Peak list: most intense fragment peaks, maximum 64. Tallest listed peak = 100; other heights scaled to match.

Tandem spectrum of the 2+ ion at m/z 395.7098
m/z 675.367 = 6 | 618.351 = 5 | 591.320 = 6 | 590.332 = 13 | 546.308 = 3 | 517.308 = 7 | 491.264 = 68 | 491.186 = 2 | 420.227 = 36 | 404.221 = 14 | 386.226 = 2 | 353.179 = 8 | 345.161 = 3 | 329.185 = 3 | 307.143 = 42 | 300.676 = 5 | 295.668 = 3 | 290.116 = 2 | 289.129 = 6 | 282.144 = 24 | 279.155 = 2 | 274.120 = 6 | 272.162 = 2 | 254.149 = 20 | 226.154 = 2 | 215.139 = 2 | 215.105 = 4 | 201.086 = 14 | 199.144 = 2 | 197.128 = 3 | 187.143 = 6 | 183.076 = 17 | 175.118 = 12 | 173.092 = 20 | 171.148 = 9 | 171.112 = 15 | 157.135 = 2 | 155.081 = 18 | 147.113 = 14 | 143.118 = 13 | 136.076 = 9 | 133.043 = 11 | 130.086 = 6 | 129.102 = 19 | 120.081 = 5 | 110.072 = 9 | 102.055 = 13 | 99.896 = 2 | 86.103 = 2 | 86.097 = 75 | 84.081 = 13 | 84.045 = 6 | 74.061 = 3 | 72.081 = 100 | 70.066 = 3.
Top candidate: EAVALC[+57.0215]K
Reliability: high
Close rivals: none found
Modified residues: carbamidomethylation on C6; Calculated mass: 789.4055 Da; Error: -0.5 ppm; Intensity explained: 76%; Bond coverage: 5 of 6; From protein: 26S proteasome non-ATPase regulatory subunit 13 (A0A7M7QNS7); Location: 116-122; Protein's organism: Nasonia vitripennis; Precursor neutral mass: 789.405 Da
Peak annotations: 72.081 is immonium V | 84.045 is immonium E-H2O | 84.081 is immonium K-NH3 | 86.097 is immonium L/I | 102.055 is a1 | 129.102 is y1-H2O | 130.086 is y1-NH3 | 133.043 is immonium C(cam) | 143.118 is internal AV-CO | 147.113 is y1 | 171.112 is internal AV | 173.092 is a2 | 183.076 is b2-H2O | 201.086 is b2 | 272.162 is a3 | 274.120 is internal LC[+57.0215] | 282.144 is b3-H2O | 290.116 is y2-NH3 | 295.668 is y5^2 | 307.143 is y2 | 345.161 is internal ALC[+57.0215] | 353.179 is b4-H2O | 420.227 is y3 | 491.264 is y4 | 590.332 is y5

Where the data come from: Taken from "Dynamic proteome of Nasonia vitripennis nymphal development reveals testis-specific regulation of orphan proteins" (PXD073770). The sample comes from Nasonia vitripennis. Proteins were cut into peptides with trypsin. Acquisition was done on Q Exactive HF.